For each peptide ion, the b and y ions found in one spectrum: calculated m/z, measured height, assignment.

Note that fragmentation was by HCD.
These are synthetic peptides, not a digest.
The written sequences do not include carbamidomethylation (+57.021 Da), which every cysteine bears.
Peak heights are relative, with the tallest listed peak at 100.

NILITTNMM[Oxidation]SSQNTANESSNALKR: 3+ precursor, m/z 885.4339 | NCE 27
BEGIN PEAKS
175.119(7%) [y1]
228.134(62%) [b2]
303.214(3%) [y2]
341.218(62%) [b3]
416.298(1%) [y3]
454.302(12%) [b4]
545.286(1%) [y10++]
555.350(4%) [b5]
652.831(1%) [y12++]
688.410(3%) [y6]
760.377(4%) [y14++]
775.442(5%) [y7]
803.893(8%) [y15++]
877.410(16%) [y16++]
904.485(3%) [y8]
942.931(13%) [y17++]
999.952(22%) [y18++]
1050.476(32%) [y19++]
1089.565(3%) [y10]
1101.000(100%) [y20++]
1157.542(64%) [y21++]
1190.612(3%) [y11]
1214.084(61%) [y22++]
1304.655(4%) [y12]
1606.778(3%) [y15]
END PEAKS

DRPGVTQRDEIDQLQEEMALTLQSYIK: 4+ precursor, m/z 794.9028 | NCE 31
BEGIN PEAKS
147.113(19%) [y1]
260.197(11%) [y2]
272.135(2%) [b2]
423.260(10%) [y3]
461.560(1%) [b12+++]
483.287(3%) [y8++]
504.246(6%) [b13+++]
510.292(29%) [y4]
513.260(4%) [b9++]
541.941(7%) [b14+++]
577.781(8%) [b10++]
584.627(4%) [b15+++]
627.641(22%) [b16+++]
634.323(24%) [b11++]
638.351(34%) [y5]
670.656(11%) [b17+++]
691.837(48%) [b12++]
714.336(3%) [b18+++]
738.015(2%) [b19+++]
751.435(48%) [y6]
755.866(98%) [b13++]
777.398(1%) [y13++]
809.392(8%) [b21+++]
812.408(79%) [b14++]
852.483(82%) [y7]
876.437(69%) [b15++]
940.958(43%) [b16++]
965.567(51%) [y8]
1005.480(100%) [b17++]
1036.604(39%) [y9]
1071.000(27%) [b18++]
1106.519(45%) [b19++]
1163.061(7%) [b20++]
1167.644(18%) [y10]
1213.584(3%) [b21++]
1296.687(8%) [y11]
1382.666(3%) [b12]
1425.729(6%) [y12]
END PEAKS

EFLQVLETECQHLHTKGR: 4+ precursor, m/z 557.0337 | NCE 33
BEGIN PEAKS
175.119(4%) [y1]
232.140(10%) [y2]
277.118(20%) [b2]
299.675(4%) [y5++]
356.217(4%) [y6++]
360.235(11%) [y3]
379.530(4%) [y9+++]
390.202(5%) [b3]
424.746(12%) [y7++]
456.226(11%) [y11+++]
461.283(23%) [y4]
488.775(4%) [y8++]
499.241(3%) [y12+++]
518.261(9%) [b4]
536.935(7%) [y13+++]
568.791(39%) [y9++]
569.958(3%) [y14+++]
598.342(34%) [y5]
617.329(7%) [b5]
633.312(28%) [y10++]
683.836(100%) [y11++]
684.339(77%) [b17+++]
711.426(20%) [y6]
748.357(82%) [y12++]
804.899(51%) [y13++]
848.485(13%) [y7]
854.433(15%) [y14++]
976.544(4%) [y8]
1136.574(4%) [y9]
END PEAKS

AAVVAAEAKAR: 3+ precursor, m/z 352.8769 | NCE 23
BEGIN PEAKS
143.081(30%) [b2]
175.119(2%) [y1]
223.148(4%) [y4++]
242.150(11%) [b3]
246.156(3%) [y2]
287.669(3%) [y5++]
323.188(20%) [y6++]
341.218(3%) [b4]
358.706(86%) [y7++]
374.251(4%) [y3]
408.240(100%) [y8++]
445.288(9%) [y4]
457.775(58%) [y9++]
493.293(15%) [y10++]
574.331(8%) [y5]
645.368(13%) [y6]
716.405(24%) [y7]
815.473(3%) [y8]
END PEAKS